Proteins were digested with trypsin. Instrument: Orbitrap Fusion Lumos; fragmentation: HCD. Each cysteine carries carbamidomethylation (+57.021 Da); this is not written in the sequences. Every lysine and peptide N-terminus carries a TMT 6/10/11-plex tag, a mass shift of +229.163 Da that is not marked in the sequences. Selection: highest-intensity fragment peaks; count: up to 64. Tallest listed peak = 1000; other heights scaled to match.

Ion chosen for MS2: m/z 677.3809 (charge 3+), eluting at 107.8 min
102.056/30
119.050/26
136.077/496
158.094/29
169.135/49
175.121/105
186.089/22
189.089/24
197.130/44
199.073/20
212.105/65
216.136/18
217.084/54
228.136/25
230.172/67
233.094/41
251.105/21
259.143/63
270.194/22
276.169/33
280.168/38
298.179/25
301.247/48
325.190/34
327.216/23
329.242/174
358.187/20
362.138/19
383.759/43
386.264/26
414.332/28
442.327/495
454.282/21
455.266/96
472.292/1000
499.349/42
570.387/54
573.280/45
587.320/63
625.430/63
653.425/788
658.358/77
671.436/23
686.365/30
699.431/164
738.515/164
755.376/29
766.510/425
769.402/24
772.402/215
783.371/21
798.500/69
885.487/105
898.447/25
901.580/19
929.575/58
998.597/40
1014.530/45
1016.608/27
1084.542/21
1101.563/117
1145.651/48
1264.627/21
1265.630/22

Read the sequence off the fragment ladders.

Precursor m/z 677.3809 at 3+ works out to 2029.121 Da neutral mass.

y ions in order from the C-terminus, measured from water plus a proton (19.018):
y1 175.121: +156.103 = R
y2 276.169: +101.048 = T
y4 472.292: +196.123 = possibly P + V (order not shown)
y5 587.320: +115.028 = D
y6 658.358: +71.038 = A
y7 772.402: +114.044 = N
y8 885.487: +113.085 = L/I
y9 1014.530: +129.043 = E
y10 1101.563: +87.033 = S
y11 1264.627: +163.064 = Y
The last y ion falls 765.50 short of MH+, which corresponds to a gap that this step does not resolve

b-ion series, N-terminus onward, starting at 1.007 (a proton):
b1 329.242: +328.235 = V with the terminal +229.16
b2 442.327: +113.085 = L/I
b4 653.425: +211.098 = possibly N + P (order not shown)
b5 766.510: +113.085 = L/I
b6 929.575: +163.065 = Y
b7 1016.608: +87.033 = S
b8 1145.651: +129.043 = E

That gives VL(211.098 Da)LYSELNAD(196.123 Da)TR; these steps do not settle the rest. L stands for leucine or isoleucine, which have the same mass.

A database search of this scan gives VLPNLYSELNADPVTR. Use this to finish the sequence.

- PN: calculated 211.096, observed 211.098
- PV: calculated 196.121, observed 196.123
The peptide's calculated mass is 2029.105 Da.

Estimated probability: 99%
Explained peaks: Imm-E (102.056) | Imm-Y (136.077) | y1-NH3 (158.094) | int PV-CO (169.135) | y1 (175.121) | int NA (186.089) | int SE-CO (189.089) | int PV (197.130) | int SE-H2O (199.073) | int PN (212.105) | int SE (217.084) | y4-NH3(2+) (228.136) | tag ion (230.172) | int YS-H2O (233.094) | int YS (251.105) | y2-NH3 (259.143) | y2 (276.169) | int PVT-H2O (280.168) | int PVT (298.179) | a1 (301.247) | int LPN (325.190) | b1 (329.242) | a2 (414.332) | b2 (442.327) | y4-H2O (454.282) | y4-NH3 (455.266) | y4 (472.292) | y5 (587.320) | a4 (625.430) | b4 (653.425) | y6 (658.358) | a5 (738.515) | y7-NH3 (755.376) | b5 (766.510) | y7 (772.402) | y8 (885.487) | a6 (901.580) | b6 (929.575) | b7-H2O (998.597) | y9 (1014.530) | b7 (1016.608) | y10-NH3 (1084.542) | y10 (1101.563) | b8 (1145.651) | y11 (1264.627) | y11 iso1 (1265.630)